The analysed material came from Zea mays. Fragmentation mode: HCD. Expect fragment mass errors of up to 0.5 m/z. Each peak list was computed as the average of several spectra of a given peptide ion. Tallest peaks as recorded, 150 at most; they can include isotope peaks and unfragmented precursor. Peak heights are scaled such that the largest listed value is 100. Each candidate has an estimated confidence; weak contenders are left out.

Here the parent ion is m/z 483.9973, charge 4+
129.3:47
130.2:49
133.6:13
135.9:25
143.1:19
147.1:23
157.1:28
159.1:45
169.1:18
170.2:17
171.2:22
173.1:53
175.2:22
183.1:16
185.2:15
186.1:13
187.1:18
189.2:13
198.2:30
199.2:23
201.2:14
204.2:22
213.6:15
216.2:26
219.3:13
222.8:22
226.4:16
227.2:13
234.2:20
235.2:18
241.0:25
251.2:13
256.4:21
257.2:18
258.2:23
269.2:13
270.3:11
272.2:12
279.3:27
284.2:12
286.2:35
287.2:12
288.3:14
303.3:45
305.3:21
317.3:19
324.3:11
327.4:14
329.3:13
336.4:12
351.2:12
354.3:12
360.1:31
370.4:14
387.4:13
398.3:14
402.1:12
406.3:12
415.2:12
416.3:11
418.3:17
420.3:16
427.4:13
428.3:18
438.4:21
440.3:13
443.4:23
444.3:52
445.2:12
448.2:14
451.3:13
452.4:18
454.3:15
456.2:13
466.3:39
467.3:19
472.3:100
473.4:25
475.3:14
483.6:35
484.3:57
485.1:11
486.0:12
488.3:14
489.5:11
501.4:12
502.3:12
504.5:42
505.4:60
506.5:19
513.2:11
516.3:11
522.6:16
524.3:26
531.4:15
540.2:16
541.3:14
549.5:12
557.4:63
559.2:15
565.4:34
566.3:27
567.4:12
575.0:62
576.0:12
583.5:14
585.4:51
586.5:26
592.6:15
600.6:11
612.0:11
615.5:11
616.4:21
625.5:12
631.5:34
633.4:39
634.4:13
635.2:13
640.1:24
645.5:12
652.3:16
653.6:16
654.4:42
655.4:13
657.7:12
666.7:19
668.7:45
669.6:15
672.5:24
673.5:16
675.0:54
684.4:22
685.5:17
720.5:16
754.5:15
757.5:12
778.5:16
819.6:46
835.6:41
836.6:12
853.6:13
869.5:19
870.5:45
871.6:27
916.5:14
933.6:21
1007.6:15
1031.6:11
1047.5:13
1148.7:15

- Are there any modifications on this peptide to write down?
  No, none to report.

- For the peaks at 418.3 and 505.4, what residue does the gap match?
  The difference is 87.1, which corresponds to serine (S), residue mass 87.0.

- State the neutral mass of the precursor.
  Mass (neutral) 1931.960 Da, computed as (m/z − 1.00728) × 4.

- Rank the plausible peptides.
  REWISLTNNWQSDRK
Estimated confidence: 0.99

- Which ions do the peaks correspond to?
  y1+ (147.1), Imm-W (159.1), a2+ (258.2), b2-NH3+ (269.2), b2+ (286.2), y2+ (303.3), y3+ (418.3), b3-H2O+ (454.3), b3+ (472.3), b3+ isotope (473.4), y4-NH3+ or y12+++ (488.3), y4+ (505.4), y4+ isotope (506.5), y8++ (524.3), y9++ (575.0), b4+ (585.4), b4+ isotope (586.5), y10++ (631.5), y5+ (633.4), y5+ isotope (634.4), b5-H2O+ (654.4), y11++ (675.0), y6+ (819.6), y7+ (933.6), y8+ (1047.5), y9+ (1148.7)